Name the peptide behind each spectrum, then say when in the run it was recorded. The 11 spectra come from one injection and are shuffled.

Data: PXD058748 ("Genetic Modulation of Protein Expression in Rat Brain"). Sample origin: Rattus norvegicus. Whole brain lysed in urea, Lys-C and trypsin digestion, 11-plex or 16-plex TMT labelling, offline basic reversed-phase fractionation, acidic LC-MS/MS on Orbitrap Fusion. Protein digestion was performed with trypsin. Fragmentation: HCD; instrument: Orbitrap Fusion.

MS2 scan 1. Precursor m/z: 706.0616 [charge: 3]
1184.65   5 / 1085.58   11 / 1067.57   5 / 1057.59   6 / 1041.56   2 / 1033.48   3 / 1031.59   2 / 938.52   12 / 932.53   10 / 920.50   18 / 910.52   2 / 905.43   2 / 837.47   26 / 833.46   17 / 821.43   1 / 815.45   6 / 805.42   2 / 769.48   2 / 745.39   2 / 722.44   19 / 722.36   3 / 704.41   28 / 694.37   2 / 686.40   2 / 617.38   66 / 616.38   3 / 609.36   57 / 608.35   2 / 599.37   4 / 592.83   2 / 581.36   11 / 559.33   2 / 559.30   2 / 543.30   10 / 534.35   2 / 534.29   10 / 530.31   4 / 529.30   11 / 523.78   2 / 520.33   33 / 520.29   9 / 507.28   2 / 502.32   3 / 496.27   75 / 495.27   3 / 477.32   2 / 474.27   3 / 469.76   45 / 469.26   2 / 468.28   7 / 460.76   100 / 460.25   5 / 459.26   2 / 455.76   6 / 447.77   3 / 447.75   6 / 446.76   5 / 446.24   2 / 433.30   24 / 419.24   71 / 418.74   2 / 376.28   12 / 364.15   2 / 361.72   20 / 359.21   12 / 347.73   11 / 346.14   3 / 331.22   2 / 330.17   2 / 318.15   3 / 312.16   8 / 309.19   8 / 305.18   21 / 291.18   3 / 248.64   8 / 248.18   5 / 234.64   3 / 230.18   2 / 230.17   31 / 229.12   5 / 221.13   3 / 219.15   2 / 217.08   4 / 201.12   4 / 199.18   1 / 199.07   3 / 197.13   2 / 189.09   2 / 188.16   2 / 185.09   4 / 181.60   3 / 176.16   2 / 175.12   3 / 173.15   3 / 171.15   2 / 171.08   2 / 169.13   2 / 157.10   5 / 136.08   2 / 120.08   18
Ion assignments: 376.28: y1 +K(tmt), 433.30: y2 +G, 520.33: y3 +S, 617.38: y4 +P, 309.19: y4 2+, 704.41: y5 +S, 833.46: y6 +E, 932.53: y7 +V, 1031.59: y8 +V, 359.21: b1 +(tmt)-E, 496.27: b2 +H, 248.64: b2 2+, 609.36: b3 +I, 305.18: b3 2+, 722.44: b4 +I, 361.72: b4 2+, 837.47: b5 +D, 419.24: b5 2+, 938.52: b6 +T, 469.76: b6 2+, 1085.58: b7 +F, 543.30: b7 2+, 1184.65: b8 +V, 592.83: b8 2+, 502.32: y3-H2O, 599.37: y4-H2O, 686.40: y5-H2O, 815.45: y6-H2O, 920.50: b6-H2O, 460.76: b6-H2O 2+, 1067.57: b7-H2O, 534.29: b7-H2O 2+, 331.22: a1, 468.28: a2, 581.36: a3, 910.52: a6, 1057.59: a7, 157.10: int(SP-CO), 185.09: int(SP), 189.09: int(DT-CO), 199.07: int(DT-H2O), 201.12: int(ID-CO), 217.08: int(DT), 229.12: int(ID), 312.16: int(IDT-H2O), 330.17: int(IDT), 346.14: int(DTF-H2O), 364.15: int(DTF), 120.08: imm(F), 230.17: tag ion
Candidates:
  (tmt)-EHIIDTFVVESPSGK(tmt) 99%
RT: 38.5 min

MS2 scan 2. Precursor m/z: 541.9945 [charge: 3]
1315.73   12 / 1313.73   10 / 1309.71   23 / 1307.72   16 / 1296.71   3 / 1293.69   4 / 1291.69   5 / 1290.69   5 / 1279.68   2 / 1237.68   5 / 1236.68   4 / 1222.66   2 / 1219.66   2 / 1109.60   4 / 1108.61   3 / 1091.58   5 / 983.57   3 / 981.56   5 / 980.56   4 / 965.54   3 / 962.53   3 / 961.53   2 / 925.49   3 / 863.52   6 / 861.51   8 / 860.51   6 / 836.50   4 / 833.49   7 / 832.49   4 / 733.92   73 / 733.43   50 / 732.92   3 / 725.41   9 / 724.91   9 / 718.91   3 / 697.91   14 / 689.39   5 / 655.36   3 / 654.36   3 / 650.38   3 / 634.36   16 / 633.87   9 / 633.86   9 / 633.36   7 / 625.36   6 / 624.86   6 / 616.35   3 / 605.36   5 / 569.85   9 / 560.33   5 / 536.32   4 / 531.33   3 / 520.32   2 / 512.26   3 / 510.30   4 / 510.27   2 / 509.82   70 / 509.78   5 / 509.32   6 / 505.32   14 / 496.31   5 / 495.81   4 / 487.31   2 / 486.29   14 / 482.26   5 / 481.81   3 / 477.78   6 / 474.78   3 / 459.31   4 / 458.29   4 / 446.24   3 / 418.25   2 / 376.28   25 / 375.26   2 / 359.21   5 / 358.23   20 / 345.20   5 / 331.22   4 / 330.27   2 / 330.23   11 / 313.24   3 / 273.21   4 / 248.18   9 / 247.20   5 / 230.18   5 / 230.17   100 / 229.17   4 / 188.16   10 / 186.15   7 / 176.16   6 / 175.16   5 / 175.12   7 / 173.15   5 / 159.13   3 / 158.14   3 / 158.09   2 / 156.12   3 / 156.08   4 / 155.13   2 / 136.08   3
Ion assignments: 376.28: y1 +K(tmt), 505.32: y2 +E, 634.36: y3 +E, 496.31: y4 2+ +K(tmt), 569.85: y5 2+ +F, 633.87: y6 2+ +Q, 358.23: b1 +(tmt)-Q, 486.29: b2 +Q, 633.36: b3 +F, 495.81: b4 2+ +K(tmt), 560.33: b5 2+ +E, 624.86: b6 2+ +E, 487.31: y2-H2O, 616.35: y3-H2O, 625.36: y6-NH3 2+, 330.23: a1, 458.29: a2, 605.36: a3, 536.32: precursor-NH3 3+, 230.17: tag ion
Candidates:
  (tmt)-QQFK(tmt)EEK(tmt) 99%
RT: 17.1 min

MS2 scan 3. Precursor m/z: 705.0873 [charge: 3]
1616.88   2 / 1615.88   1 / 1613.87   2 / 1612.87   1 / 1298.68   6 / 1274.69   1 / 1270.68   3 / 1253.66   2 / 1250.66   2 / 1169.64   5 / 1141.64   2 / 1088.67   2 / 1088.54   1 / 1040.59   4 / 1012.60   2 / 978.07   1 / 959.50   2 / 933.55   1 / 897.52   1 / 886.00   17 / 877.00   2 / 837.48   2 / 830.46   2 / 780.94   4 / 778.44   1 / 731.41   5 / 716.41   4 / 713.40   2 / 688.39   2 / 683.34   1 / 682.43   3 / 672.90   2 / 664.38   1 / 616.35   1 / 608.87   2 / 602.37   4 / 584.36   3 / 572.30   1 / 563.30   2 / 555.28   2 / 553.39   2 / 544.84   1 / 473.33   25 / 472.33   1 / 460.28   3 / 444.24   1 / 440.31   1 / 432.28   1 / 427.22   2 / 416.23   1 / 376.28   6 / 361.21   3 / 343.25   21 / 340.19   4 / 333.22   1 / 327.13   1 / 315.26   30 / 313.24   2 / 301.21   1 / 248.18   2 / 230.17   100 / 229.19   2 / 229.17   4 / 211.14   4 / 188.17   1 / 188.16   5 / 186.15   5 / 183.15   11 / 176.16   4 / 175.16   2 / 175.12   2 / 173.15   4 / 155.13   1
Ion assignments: 376.28: y1 +K(tmt), 473.33: y2 +P, 602.37: y3 +E, 731.41: y4 +E, 1088.67: y5 +K(tmt), 544.84: y5 2+, 608.87: y6 2+ +Q, 672.90: y7 2+ +Q, 716.41: y8 2+ +S, 780.94: y9 2+ +E, 837.48: y10 2+ +I, 886.00: y11 2+ +P, 343.25: b1 +(tmt)-I, 440.31: b2 +P, 553.39: b3 +I, 682.43: b4 +E, 897.52: b6 +SQ, 584.36: y3-H2O, 713.40: y4-H2O, 664.38: y7-NH3 2+, 877.00: y11-H2O 2+, 315.26: a1, 340.19: int(PIE), 427.22: int(PIES), 555.28: int(PIESQ), 616.35: int(K(tmt)EE), 683.34: int(PIESQQ), 230.17: tag ion
Candidates:
  (tmt)-IPIESQQK(tmt)EEPK(tmt) 99%
RT: 25.6 min

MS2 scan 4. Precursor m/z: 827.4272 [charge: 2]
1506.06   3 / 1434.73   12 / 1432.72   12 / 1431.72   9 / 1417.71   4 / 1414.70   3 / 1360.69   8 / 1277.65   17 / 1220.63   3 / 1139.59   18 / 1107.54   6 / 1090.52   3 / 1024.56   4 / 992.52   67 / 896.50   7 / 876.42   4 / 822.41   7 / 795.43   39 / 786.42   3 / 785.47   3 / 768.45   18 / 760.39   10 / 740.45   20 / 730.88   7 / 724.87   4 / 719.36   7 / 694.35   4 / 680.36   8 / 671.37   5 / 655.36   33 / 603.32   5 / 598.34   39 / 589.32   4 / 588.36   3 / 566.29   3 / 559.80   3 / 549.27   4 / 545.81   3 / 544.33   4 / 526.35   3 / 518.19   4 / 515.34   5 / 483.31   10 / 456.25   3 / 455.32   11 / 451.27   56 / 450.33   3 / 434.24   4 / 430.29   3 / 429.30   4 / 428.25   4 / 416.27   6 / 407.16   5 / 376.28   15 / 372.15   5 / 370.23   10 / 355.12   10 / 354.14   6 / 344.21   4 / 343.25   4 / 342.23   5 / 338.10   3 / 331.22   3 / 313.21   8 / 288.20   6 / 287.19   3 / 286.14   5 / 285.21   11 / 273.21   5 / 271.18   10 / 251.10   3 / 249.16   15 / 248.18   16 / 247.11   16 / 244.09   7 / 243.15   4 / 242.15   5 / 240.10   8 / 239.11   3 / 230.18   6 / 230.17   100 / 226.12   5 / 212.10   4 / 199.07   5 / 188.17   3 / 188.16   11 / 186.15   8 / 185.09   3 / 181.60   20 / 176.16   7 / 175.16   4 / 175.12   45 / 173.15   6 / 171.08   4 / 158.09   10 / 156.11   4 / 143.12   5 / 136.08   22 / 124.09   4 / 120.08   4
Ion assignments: 175.12: y1 +R, 288.20: y2 +I, 451.27: y3 +Y, 566.29: y4 +D, 694.35: y5 +Q, 822.41: y6 +Q, 992.52: y8 +GL, 1107.54: y9 +D, 1220.63: y10 +L, 1277.65: y11 +G, 719.36: b5, 158.09: y1-NH3, 271.18: y2-NH3, 434.24: y3-NH3, 549.27: y4-NH3, 1090.52: y9-NH3, 370.23: b2-CH4SO, 483.31: b3-CH4SO, 598.34: b4-CH4SO, 655.36: b5-CH4SO, 768.45: b6-CH4SO, 896.50: b7-CH4SO, 1024.56: b8-CH4SO, 1139.59: b9-CH4SO, 795.43: precursor-CH4SO 2+, 286.14: int(GLD), 372.15: int(QQD), 407.16: int(QDY), 136.08: imm(Y), 230.17: tag ion
Candidates:
  (tmt)-M(ox)GLDGLQQDYIR 99%
RT: 35.7 min

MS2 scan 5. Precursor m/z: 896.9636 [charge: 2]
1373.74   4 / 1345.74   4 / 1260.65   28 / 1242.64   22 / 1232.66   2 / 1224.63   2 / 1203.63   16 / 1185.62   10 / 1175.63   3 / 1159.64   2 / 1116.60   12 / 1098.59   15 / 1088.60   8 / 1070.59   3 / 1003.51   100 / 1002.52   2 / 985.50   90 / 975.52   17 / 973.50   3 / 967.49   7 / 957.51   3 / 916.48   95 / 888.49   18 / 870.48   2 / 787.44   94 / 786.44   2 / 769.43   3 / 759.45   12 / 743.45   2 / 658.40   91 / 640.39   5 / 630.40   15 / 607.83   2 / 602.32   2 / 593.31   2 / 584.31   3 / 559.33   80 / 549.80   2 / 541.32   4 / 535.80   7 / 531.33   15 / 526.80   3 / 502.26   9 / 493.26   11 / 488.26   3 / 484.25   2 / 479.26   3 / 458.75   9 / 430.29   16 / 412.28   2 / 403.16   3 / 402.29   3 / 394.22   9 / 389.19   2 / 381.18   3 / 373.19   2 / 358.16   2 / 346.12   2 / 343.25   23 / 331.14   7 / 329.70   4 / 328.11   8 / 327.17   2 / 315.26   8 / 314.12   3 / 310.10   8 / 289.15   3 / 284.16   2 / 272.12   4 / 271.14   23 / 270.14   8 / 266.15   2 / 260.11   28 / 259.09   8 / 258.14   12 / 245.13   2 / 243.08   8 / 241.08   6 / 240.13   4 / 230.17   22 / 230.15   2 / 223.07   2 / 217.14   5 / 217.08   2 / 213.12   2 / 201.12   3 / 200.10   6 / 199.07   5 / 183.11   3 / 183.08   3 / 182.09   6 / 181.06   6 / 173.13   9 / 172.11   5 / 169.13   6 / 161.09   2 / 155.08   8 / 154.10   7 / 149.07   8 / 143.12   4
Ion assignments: 161.09: y2 +AA, 289.15: y3 +Q, 343.25: b1 +(tmt)-L, 430.29: b2 +S, 559.33: b3 +E, 658.40: b4 +V, 787.44: b5 +E, 916.48: b6 +E, 1003.51: b7 +S, 1116.60: b8 +I, 1203.63: b9 +S, 1260.65: b10 +G, 1373.74: b11 +L, 271.14: y3-H2O, 272.12: y3-NH3, 403.16: y4-NH3, 412.28: b2-H2O, 541.32: b3-H2O, 640.39: b4-H2O, 769.43: b5-H2O, 985.50: b7-H2O, 1098.59: b8-H2O, 1185.62: b9-H2O, 1242.64: b10-H2O, 315.26: a1, 402.29: a2, 531.33: a3, 630.40: a4, 759.45: a5, 888.49: a6, 975.52: a7, 1088.60: a8, 1175.63: a9, 1232.66: a10, 1345.74: a11, 172.11: int(QA-CO), 173.13: int(SI-CO), 183.11: int(SI-H2O), 199.07: int(SE-H2O), 200.10: int(QA), 201.12: int(SI), 217.08: int(SE), 217.14: int(LM-CO), 240.13: int(ISG-H2O), 241.08: int(EE-H2O), 245.13: int(LM), 258.14: int(ISG), 259.09: int(EE), 260.11: int(MQ), 328.11: int(EES-H2O), 331.14: int(MQA), 346.12: int(EES), 358.16: int(EVE), 373.19: int(LMQ), 389.19: int(SGLM), 230.17: tag ion
Candidates:
  (tmt)-LSEVEESISGLMQAA 99%
RT: 64.6 min

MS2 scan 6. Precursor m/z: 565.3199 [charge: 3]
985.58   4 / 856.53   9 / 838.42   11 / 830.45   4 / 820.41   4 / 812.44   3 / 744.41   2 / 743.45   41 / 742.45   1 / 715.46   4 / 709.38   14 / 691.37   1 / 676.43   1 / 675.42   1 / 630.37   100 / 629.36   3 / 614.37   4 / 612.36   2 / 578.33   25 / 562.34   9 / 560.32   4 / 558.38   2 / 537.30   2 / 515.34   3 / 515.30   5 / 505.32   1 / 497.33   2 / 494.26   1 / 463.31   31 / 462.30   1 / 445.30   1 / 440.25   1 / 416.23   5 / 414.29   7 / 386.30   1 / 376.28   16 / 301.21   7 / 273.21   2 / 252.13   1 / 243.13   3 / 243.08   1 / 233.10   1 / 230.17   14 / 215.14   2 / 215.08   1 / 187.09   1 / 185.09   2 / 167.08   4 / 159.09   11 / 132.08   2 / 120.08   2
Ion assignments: 376.28: y1 +K(tmt), 463.31: y2 +S, 578.33: y3 +D, 709.38: y4 +M, 838.42: y5 +E, 301.21: b1 +(tmt)-A, 414.29: b2 +I, 515.34: b3 +T, 630.37: b4 +D, 743.45: b5 +I, 856.53: b6 +I, 985.58: b7 +E, 445.30: y2-H2O, 560.32: y3-H2O, 691.37: y4-H2O, 820.41: y5-H2O, 497.33: b3-H2O, 612.36: b4-H2O, 273.21: a1, 386.30: a2, 715.46: a5, 215.14: int(IT), 243.13: int(IE), 230.17: tag ion
Candidates:
  (tmt)-AITDIIEMDSK(tmt) 99%
RT: 49.6 min

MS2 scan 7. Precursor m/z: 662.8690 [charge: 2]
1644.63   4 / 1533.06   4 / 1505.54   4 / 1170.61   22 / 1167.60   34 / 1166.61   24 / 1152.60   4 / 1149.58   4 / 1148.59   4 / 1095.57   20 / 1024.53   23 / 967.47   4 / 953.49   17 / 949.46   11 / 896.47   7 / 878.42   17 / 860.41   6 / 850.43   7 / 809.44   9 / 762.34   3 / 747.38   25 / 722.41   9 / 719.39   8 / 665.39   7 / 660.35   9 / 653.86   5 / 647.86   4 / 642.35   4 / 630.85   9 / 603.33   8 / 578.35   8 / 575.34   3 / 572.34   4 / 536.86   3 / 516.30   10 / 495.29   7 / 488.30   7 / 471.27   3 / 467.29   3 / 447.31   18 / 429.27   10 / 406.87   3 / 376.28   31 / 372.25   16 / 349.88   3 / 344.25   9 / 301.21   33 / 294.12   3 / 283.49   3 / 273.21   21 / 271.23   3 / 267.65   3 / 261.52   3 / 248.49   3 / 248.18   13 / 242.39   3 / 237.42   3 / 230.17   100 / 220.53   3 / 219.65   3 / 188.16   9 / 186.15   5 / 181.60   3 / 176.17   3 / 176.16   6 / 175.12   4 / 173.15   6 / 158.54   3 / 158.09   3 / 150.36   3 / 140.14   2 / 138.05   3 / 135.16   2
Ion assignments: 376.28: y1 +K(tmt), 447.31: y2 +A, 578.35: y3 +M, 665.39: y4 +S, 722.41: y5 +G, 809.44: y6 +S, 896.47: y7 +S, 953.49: y8 +G, 1024.53: y9 +A, 301.21: b1 +(tmt)-A, 372.25: b2 +A, 429.27: b3 +G, 516.30: b4 +S, 603.33: b5 +S, 660.35: b6 +G, 747.38: b7 +S, 878.42: b8 +M, 949.46: b9 +A, 642.35: b6-H2O, 860.41: b8-H2O, 273.21: a1, 344.25: a2, 488.30: a4, 575.34: a5, 719.39: a7, 850.43: a8, 653.86: precursor-H2O 2+, 230.17: tag ion
Candidates:
  (tmt)-AAGSSGSMAK(tmt) 99%
RT: 13.4 min

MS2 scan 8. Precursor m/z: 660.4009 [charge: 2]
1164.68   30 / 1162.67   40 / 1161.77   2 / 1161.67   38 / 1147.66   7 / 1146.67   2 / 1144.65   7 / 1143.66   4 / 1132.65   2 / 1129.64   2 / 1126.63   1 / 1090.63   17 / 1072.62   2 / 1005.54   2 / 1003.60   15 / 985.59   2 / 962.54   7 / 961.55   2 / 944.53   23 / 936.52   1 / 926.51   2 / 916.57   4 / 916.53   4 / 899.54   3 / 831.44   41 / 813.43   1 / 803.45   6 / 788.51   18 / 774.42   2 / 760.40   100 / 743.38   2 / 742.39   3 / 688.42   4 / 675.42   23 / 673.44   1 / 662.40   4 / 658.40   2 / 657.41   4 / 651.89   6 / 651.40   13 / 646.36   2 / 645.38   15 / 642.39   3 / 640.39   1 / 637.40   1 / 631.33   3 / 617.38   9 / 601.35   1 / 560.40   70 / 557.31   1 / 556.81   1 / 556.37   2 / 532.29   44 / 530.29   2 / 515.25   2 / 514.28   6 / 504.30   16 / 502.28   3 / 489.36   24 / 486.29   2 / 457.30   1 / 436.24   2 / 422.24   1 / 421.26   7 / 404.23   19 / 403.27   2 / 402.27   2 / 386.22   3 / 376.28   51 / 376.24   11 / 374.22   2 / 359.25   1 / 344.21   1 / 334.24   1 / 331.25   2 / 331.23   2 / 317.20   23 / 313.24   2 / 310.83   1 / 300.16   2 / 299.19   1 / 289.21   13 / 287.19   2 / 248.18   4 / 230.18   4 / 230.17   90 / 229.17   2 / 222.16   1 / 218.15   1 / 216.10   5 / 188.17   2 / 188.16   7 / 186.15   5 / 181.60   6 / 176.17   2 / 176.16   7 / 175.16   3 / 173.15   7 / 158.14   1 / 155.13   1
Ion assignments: 376.28: y1 +K(tmt), 489.36: y2 +L, 560.40: y3 +A, 675.42: y4 +D, 788.51: y5 +L, 916.57: y6 +Q, 1003.60: y7 +S, 317.20: b1 +(tmt)-S, 404.23: b2 +S, 532.29: b3 +Q, 645.38: b4 +L, 760.40: b5 +D, 831.44: b6 +A, 944.53: b7 +L, 359.25: y1-NH3, 657.41: y4-H2O, 658.40: y4-NH3, 899.54: y6-NH3, 985.59: y7-H2O, 386.22: b2-H2O, 514.28: b3-H2O, 742.39: b5-H2O, 743.38: b5-NH3, 813.43: b6-H2O, 926.51: b7-H2O, 289.21: a1, 376.24: a2, 504.30: a3, 617.38: a4, 803.45: a6, 916.53: a7, 651.40: precursor-H2O 2+, 651.89: precursor-NH3 2+, 216.10: int(SQ), 300.16: int(LDA), 230.17: tag ion
Candidates:
  (tmt)-SSQLDALK(tmt) 99%
RT: 27.7 min

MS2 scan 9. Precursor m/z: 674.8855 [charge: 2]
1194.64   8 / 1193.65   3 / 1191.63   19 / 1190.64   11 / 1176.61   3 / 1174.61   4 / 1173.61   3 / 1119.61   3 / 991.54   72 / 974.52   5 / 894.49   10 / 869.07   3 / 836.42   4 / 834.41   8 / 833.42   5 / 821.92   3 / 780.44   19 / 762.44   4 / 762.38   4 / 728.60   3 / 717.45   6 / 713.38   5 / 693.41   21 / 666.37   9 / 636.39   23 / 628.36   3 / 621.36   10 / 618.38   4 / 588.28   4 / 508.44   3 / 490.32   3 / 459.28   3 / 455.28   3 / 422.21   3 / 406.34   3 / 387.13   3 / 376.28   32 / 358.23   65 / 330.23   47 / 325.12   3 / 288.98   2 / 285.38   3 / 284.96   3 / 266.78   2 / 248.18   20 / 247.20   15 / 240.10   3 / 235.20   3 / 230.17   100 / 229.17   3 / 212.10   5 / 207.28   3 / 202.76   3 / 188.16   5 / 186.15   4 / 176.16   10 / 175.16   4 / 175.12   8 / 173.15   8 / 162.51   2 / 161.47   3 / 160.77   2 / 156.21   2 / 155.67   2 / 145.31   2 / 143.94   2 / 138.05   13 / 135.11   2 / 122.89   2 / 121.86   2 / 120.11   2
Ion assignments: 376.28: y1 +K(tmt), 636.39: y3 +PY, 693.41: y4 +G, 780.44: y5 +S, 894.49: y6 +N, 991.54: y7 +P, 358.23: b1 +(tmt)-Q, 455.28: b2 +P, 713.38: b5 +NSG, 618.38: y3-H2O, 762.44: y5-H2O, 974.52: y7-NH3, 330.23: a1, 666.37: precursor-NH3 2+, 212.10: int(PN), 230.17: tag ion
Candidates:
  (tmt)-QPNSGPYK(tmt) 99%
RT: 15.5 min

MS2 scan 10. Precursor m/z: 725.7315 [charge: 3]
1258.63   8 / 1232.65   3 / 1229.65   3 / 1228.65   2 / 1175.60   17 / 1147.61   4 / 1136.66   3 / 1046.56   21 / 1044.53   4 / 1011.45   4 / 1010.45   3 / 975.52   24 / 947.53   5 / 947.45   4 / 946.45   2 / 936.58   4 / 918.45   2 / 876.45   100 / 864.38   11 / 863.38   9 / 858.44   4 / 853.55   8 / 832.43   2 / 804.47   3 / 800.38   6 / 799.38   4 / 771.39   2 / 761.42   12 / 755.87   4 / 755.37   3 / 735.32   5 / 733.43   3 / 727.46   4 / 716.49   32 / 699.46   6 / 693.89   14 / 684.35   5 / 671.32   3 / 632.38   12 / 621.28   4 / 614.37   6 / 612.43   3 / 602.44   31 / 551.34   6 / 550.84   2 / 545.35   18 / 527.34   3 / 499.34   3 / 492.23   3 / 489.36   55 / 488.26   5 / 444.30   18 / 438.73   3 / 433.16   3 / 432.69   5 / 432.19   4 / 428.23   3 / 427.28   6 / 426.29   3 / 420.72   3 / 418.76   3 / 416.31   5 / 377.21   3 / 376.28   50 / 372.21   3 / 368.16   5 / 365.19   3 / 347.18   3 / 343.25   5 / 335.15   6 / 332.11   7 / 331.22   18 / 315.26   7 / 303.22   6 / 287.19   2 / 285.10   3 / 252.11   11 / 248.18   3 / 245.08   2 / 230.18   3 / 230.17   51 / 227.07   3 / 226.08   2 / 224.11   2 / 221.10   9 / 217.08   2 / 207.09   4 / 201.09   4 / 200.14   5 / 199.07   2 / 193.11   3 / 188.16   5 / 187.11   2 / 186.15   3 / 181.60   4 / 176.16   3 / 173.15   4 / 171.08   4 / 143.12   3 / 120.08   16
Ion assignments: 376.28: y1 +K(tmt), 489.36: y2 +L, 602.44: y3 +I, 716.49: y4 +N, 853.55: y5 +H, 427.28: y5 2+, 331.22: b1 +(tmt)-T, 444.30: b2 +I, 545.35: b3 +T, 632.38: b4 +S, 761.42: b5 +E, 876.45: b6 +D, 975.52: b7 +V, 1046.56: b8 +A, 1175.60: b9 +E, 699.46: y4-NH3, 418.76: y5-NH3 2+, 936.58: y6-CH4SO, 1136.66: y8-CH4SO, 426.29: b2-H2O, 527.34: b3-H2O, 614.37: b4-H2O, 858.44: b6-H2O, 1258.63: b10-CH4SO, 303.22: a1, 416.31: a2, 733.43: a5, 947.53: a7, 1147.61: a9, 199.07: int(SE-H2O), 201.09: int(AE), 217.08: int(SE), 224.11: int(HN-CO), 227.07: int(ED-H2O), 245.08: int(ED), 252.11: int(HN), 285.10: int(M(ox)H), 332.11: int(SED), 365.19: int(HNI), 433.16: int(TSED), 230.17: tag ion
Candidates:
  (tmt)-TITSEDVAEM(ox)HNILK(tmt) 99%
RT: 31.4 min

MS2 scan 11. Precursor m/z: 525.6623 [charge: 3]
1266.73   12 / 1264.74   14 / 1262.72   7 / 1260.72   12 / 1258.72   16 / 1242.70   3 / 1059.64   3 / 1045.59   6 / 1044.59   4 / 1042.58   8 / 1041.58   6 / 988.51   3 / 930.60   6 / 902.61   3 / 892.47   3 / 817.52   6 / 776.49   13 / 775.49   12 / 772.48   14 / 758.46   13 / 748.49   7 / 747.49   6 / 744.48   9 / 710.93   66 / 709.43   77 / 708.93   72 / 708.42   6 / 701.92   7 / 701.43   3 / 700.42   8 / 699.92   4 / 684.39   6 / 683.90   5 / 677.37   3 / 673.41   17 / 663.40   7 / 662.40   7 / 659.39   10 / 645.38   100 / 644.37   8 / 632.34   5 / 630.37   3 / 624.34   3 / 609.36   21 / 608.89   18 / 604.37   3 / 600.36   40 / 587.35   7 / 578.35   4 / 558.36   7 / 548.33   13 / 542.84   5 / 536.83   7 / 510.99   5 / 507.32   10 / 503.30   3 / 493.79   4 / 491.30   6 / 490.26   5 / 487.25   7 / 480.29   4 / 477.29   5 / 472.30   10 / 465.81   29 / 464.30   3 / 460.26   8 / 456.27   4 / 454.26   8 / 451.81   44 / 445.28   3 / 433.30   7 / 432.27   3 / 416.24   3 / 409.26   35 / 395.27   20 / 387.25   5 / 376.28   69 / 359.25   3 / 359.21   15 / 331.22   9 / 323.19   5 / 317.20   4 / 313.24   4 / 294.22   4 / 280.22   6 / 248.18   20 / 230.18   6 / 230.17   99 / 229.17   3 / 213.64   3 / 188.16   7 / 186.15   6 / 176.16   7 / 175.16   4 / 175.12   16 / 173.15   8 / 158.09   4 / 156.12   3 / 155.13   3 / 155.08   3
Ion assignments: 376.28: y1 +K(tmt), 491.30: y2 +D, 548.33: y3 +G, 645.38: y4 +P, 323.19: y4 2+, 758.46: y5 +L, 558.36: y6 2+ +K(tmt), 608.89: y7 2+ +T, 359.21: b1 +(tmt)-E, 460.26: b2 +T, 817.52: b3 +K(tmt), 409.26: b3 2+, 930.60: b4 +L, 465.81: b4 2+, 542.84: b6 2+ +PG, 600.36: b7 2+ +D, 359.25: y1-NH3, 331.22: a1, 432.27: a2, 902.61: a4, 230.17: tag ion
Candidates:
  (tmt)-ETK(tmt)LPGDK(tmt) 99%
RT: 19.2 min